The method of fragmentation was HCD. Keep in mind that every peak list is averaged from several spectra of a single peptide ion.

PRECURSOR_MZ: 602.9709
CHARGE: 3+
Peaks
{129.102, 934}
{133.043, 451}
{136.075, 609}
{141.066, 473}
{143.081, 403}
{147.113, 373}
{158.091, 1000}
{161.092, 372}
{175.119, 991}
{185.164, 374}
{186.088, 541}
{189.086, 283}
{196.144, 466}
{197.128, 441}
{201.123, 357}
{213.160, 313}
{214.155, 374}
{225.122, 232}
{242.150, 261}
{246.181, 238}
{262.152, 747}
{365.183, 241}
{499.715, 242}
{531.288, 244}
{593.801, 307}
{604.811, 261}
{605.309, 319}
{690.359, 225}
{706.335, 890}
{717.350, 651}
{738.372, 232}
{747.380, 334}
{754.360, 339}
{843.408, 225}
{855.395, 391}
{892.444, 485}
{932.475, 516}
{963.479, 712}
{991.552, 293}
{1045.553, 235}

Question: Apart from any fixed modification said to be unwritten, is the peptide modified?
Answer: No modification to report.

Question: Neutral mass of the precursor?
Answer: Computed: 1805.891 Da. Method: (m/z − 1.00728) × 3.

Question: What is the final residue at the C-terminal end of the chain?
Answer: Residue: arginine (R).

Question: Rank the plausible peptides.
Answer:
* NAQEGVYLSKGEQVER (prob. 99%)

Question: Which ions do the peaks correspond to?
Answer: a2 158.091, y1 175.119, y6 717.350, imm. Y 136.075, b2 186.088, y8 932.475, y13(2+) 747.380, y10(2+) 13C 605.309, y10(2+) 604.811, y4 531.288, y9 1045.553, y13-18(2+) 738.372

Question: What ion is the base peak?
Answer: The peak at m/z 158.091 is the ion a2, which here means the first 2 residues (NA), charge 1+, minus CO.